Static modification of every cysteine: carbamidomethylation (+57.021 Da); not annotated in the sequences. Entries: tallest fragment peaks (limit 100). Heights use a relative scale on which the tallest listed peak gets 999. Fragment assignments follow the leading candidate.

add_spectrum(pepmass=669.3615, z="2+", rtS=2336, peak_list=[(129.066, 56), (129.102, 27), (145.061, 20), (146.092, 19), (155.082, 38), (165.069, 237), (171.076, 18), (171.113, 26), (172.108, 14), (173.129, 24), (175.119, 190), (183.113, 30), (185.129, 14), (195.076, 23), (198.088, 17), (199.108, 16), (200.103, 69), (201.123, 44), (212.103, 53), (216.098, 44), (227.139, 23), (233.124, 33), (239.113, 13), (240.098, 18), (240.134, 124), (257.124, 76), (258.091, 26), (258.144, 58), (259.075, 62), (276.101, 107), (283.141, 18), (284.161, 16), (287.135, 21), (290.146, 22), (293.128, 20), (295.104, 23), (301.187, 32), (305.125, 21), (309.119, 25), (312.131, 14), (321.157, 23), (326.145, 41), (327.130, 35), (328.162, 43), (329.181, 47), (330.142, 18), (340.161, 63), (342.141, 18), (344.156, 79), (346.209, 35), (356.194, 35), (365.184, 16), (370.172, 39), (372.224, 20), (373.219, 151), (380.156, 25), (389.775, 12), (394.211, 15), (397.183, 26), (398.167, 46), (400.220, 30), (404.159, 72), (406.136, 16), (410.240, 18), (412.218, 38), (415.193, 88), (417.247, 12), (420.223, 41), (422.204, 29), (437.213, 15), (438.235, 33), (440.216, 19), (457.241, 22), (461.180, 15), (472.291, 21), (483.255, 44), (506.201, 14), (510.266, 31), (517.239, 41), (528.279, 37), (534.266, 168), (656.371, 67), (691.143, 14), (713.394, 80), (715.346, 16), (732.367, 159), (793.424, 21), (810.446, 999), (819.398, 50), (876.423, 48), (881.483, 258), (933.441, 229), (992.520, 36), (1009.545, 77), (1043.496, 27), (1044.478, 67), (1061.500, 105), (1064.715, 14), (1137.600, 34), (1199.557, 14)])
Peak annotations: 129.066 [GA internal], 145.061 [SG internal], 155.082 [PG internal], 171.113 [PT-28 internal], 172.108 [AQ-28 internal], 173.129 [a2], 175.119 [y1], 183.113 [b2-18], 198.088 [SGA-18 internal], 199.108 [PT internal], 200.103 [AQ internal], 201.123 [b2], 216.098 [SGA internal], 240.134 [b3-18], 257.124 [GAQ internal], 258.144 [b3], 284.161 [PSV internal], 301.187 [a4], 328.162 [GAQA internal], 329.181 [b4], 344.156 [SGAQ internal], 356.194 [y3-17], 373.219 [y3], 438.235 [PGPSV internal], 440.216 [b5-17], 457.241 [b5], 472.291 [y4], 510.266 [b6-18], 528.279 [b6], 656.371 [y6], 713.394 [y7], 793.424 [y8-17], 810.446 [y8], 881.483 [y9], 992.520 [y10-17], 1009.545 [y10], 1137.600 [y12]
Hits:
- LSGAQAPGPSVPTR, probability 99%
PTMs: none
Calculated monoisotopic mass: 1336.7099 Da
Precursor error: -1.1 ppm
Intensity explained: 53%
Backbone bonds with an ion: 10 of 13
Protein: Alpha-protein kinase 3 (ALPK3, Q96L96)
Observed mass: 1336.708 Da
Residues the ladder does not order: L1-S2, P9-S10, P12-T13

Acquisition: This sample is of Homo sapiens origin. Sample conditions: clinical group: histologically normal; time: adult; material: heart; extract: basic reversed-phase peptide fractionation; method: basic reversed-phase fractionation, LTQ Orbitrap Elite; fraction: 01. Digestion: trypsin. Peptide fragmentation: HCD.